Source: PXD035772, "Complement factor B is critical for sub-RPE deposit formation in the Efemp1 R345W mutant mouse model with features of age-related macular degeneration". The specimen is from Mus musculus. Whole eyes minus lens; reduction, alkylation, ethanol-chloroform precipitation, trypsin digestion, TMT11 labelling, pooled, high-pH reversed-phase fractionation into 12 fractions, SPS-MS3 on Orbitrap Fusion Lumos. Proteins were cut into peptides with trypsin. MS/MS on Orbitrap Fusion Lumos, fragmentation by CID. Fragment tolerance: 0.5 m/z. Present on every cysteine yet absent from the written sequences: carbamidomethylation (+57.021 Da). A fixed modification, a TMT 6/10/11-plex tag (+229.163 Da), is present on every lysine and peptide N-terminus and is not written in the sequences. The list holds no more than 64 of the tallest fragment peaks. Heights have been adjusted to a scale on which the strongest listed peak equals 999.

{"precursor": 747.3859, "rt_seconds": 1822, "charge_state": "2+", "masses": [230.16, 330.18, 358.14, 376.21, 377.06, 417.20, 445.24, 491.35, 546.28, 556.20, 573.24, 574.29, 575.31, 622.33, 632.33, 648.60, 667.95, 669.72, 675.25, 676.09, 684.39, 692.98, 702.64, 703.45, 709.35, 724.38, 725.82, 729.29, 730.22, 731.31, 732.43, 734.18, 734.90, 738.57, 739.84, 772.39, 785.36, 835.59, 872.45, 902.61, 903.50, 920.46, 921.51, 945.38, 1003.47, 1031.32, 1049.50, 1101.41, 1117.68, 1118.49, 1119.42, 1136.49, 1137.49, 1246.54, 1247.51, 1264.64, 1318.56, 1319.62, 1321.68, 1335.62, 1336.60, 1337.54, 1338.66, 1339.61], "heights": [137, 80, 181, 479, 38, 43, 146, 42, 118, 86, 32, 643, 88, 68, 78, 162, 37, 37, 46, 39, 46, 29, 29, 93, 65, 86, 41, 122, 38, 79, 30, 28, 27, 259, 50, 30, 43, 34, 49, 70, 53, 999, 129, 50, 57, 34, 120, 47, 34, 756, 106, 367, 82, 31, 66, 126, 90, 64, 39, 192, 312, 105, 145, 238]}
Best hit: QSEPNSMDK - 0.99
Modified residues: only the fixed ones; Molecular formula: C56[13C]8H106N14[15N]2O22S; Calculated monoisotopic mass: 1492.7597 Da; Mass error: -1.7 ppm; Matched intensity: 63%; Backbone bonds with an ion: 7 of 8; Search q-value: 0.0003; Source protein: Sodium-driven chloride bicarbonate exchanger (Slc4a10, Q5DTL9); Protein positions: 246-254; Protein's organism: Mus musculus
Assigned peaks:
330.18: a1
358.14: b1
376.21: y1
377.06: y1 isotope
417.20: a2
445.24: b2
491.35: y2
546.28: a3
556.20: b3-H2O
574.29: b3
575.31: b3 isotope
622.33: y3
709.35: y4
738.57: parent-H2O^2+
785.36: b5
872.45: b6
920.46: y6
921.51: y6 isotope
1003.47: b7
1049.50: y7
1101.41: b8-NH3
1118.49: b8
1119.42: b8 isotope
1136.49: y8
1137.49: y8 isotope